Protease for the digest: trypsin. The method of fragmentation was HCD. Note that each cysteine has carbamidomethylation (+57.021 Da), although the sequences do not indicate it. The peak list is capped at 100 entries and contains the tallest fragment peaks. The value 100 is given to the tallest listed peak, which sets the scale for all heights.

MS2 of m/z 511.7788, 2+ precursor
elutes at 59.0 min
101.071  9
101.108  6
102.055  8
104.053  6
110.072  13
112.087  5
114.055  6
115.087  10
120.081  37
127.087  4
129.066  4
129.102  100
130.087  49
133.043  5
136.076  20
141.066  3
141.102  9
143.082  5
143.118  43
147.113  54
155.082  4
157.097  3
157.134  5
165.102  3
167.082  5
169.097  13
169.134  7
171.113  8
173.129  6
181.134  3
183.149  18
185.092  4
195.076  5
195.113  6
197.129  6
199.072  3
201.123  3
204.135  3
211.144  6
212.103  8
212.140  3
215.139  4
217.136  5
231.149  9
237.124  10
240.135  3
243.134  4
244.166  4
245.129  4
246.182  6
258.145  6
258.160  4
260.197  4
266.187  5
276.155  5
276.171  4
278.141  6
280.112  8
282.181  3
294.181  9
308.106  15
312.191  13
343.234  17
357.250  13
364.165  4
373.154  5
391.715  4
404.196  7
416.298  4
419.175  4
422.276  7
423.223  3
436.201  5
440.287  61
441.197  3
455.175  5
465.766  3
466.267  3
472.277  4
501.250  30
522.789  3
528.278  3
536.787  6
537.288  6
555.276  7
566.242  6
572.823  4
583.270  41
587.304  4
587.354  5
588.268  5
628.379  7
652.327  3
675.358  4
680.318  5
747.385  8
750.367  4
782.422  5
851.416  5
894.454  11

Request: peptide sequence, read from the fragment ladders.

Neutral precursor mass: 1021.543 Da, from m/z 511.7788 at charge 2+.

y series, reading in from the C-terminus, initial value water plus a proton (19.018):
y1 147.113: +128.095 = K
y2 246.182: +99.069 = V
y3 343.234: +97.052 = P
y4 440.287: +97.053 = P
y5 587.354: +147.067 = F
y6 747.385: +160.031 = C(+57.02)
y7 894.454: +147.069 = F
Spacing between the final y ion and MH+: 128.10 = K

From a start of one proton (1.007), the b ions read from the N-terminal end:
b2 276.171: +275.164 = maybe F + K; order not shown
b3 436.201: +160.030 = C(+57.02)
b4 583.270: +147.069 = F
b5 680.318: +97.048 = P
From the last b ion to the whole peptide (MH+ - H2O): 324.22 = residues not identified by this step

Match = KFCFPPVK, mass (calc.) = 1021.542 Da.

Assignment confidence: confident, 99%
Explained peaks: {"a1": 101.108, "F immonium": 120.081, "y1-H2O": 129.102, "y1-NH3": 130.087, "C(cam) immonium": 133.043, "y1": 147.113, "y2": 246.182, "b2-H2O": 258.160, "b2": 276.171, "y5++": 294.181, "y3": 343.234, "b3-NH3": 419.175, "y4-H2O": 422.276, "b3": 436.201, "y4": 440.287, "internal-FCF": 455.175, "a4": 555.276, "b4-NH3": 566.242, "b4": 583.270, "y5": 587.354, "a5": 652.327, "b5": 680.318, "y6": 747.385, "y7": 894.454}